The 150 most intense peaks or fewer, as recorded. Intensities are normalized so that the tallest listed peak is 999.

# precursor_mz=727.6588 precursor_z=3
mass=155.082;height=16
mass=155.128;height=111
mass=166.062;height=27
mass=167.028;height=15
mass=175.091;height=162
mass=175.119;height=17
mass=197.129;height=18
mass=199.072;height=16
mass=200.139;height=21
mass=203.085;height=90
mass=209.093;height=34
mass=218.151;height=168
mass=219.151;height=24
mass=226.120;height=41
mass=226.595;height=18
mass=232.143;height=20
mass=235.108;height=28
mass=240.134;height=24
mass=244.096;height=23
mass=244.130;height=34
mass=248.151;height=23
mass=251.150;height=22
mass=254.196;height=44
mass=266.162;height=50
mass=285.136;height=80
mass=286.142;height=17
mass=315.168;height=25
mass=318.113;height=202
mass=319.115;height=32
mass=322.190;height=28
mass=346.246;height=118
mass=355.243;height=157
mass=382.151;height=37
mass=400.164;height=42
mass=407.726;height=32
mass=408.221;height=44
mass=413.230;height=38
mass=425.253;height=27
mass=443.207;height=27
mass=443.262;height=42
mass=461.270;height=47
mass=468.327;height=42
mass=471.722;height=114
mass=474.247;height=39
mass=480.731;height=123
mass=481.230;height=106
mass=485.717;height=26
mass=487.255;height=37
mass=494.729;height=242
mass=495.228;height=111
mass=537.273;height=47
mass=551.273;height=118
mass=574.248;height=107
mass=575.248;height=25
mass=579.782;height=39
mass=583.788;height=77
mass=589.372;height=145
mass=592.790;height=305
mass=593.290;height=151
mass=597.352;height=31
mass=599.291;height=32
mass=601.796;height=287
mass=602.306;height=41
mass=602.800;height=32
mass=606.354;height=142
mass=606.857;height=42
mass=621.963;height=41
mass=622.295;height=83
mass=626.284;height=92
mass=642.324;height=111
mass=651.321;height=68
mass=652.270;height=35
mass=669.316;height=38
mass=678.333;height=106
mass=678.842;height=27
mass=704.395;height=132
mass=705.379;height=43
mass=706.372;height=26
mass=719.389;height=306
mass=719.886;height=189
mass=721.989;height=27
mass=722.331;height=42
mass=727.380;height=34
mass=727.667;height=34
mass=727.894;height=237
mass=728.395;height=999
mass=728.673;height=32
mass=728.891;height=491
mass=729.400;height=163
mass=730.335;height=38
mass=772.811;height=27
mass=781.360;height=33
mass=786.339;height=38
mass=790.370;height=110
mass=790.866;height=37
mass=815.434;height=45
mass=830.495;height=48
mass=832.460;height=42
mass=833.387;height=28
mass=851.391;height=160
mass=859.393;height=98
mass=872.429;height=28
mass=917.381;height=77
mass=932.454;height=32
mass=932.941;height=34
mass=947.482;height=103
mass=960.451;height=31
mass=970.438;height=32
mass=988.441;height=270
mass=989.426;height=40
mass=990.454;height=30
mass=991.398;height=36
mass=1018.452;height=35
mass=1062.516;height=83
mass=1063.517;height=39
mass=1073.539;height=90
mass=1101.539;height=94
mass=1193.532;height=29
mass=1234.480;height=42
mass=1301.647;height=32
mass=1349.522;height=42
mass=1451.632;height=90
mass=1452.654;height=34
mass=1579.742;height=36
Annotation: 218.151 is y2 +AK | 346.246 is y3 +K | 461.270 is y4 +D | 589.372 is y5 +K | 704.395 is y6 +D | 832.460 is y7 +Q | 947.482 is y8 +D | 474.247 is y8++ | 1062.516 is y9 +D | 1193.532 is y10 +M | 1451.632 is y12 +EE | 1579.742 is y13 +K | 790.370 is y13++ | 203.085 is b2 +MA | 318.113 is b3 +D | 730.335 is b6 +FHK | 859.393 is b7 +E | 988.441 is b8 +E | 1234.480 is b10 +MD | 1349.522 is b11 +D | 200.139 is y2-H2O | 443.262 is y4-H2O | 815.434 is y7-NH3 | 407.726 is y7-H2O++ | 408.221 is y7-NH3++ | 781.360 is y13-H2O++ | 485.717 is b8-H2O++ | 175.091 is a2 | 721.989 is prec-NH3+++ | 315.168 is int. DKA | 400.164 is int. DFH | 413.230 is int. FHK | 487.255 is int. DKDK | 319.115 is b3 isotope | 790.866 is y13++ isotope | 1063.517 is y9 isotope
Candidates, best first:
1. MADFHKEEMDDQDKDKAK 99%
Molecular formula: C90H141N25O34S2
Precursor mass error: +1.4 ppm
Share of listed intensity explained: 26%
Source protein: Thyroid hormone receptor-associated protein 3 (THRAP3, Q9Y2W1)
Protein's organism: Homo sapiens
Neutral mass: 2179.955 Da
Residues the ladder does not order: M1-A2, F4-H5, A17-K18

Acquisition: organism=Homo sapiens. Experimental condition: material: cultured colon cancer cells; method: Q Exactive LC-MS/MS. The digestion used trypsin. Precursors were fragmented using HCD.